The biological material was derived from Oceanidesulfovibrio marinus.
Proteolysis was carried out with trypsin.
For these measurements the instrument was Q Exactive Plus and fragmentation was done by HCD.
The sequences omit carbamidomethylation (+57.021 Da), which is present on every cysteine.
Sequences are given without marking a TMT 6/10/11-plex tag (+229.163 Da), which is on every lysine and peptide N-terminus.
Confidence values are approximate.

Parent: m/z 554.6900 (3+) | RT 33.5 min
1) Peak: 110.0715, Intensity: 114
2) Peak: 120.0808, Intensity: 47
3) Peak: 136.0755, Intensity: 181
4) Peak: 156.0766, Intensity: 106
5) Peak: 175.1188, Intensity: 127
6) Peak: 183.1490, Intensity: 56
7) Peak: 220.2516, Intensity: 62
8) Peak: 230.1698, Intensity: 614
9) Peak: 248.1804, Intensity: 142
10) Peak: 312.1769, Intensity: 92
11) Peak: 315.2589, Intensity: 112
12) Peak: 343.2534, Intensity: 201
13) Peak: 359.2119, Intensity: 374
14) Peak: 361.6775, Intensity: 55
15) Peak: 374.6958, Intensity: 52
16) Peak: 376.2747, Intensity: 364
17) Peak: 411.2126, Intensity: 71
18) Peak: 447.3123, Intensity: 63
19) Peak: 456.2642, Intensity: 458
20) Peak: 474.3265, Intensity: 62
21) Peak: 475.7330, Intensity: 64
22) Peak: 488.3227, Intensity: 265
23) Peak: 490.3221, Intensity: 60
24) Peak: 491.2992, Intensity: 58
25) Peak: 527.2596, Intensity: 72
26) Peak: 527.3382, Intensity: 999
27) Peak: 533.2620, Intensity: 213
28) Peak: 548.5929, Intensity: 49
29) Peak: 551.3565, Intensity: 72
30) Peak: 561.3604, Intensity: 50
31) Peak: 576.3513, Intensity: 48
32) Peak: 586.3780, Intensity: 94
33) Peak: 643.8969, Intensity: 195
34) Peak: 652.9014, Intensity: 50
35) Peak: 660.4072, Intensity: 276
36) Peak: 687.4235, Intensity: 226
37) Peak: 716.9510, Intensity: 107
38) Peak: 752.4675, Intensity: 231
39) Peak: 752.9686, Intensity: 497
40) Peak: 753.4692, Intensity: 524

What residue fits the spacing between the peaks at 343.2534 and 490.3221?
It works out to 147.0687, which fits phenylalanine (F) (residue mass 147.0684).

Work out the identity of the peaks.
120.0808: immonium F, 230.1698: intact tag, 315.2589: a(1)+, 343.2534: b(1)+, 376.2747: y(1)+, 488.3227: b(5)++, 490.3221: b(2)+, 491.2992: y(2)+, 551.3565: y(6)++, 561.3604: b(3)+, 586.3780: b(7)++, 643.8969: b(8)++, 660.4072: y(8)++, 687.4235: y(4)+

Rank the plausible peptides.
IFAGKPVDK
Assignment confidence: 99%

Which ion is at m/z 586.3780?
The ion at m/z 586.3780 is b(7)++, corresponding to the first 7 residues (IFAGKPV), charge 2+.

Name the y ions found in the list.
y1, y2, y4, y6 and y8.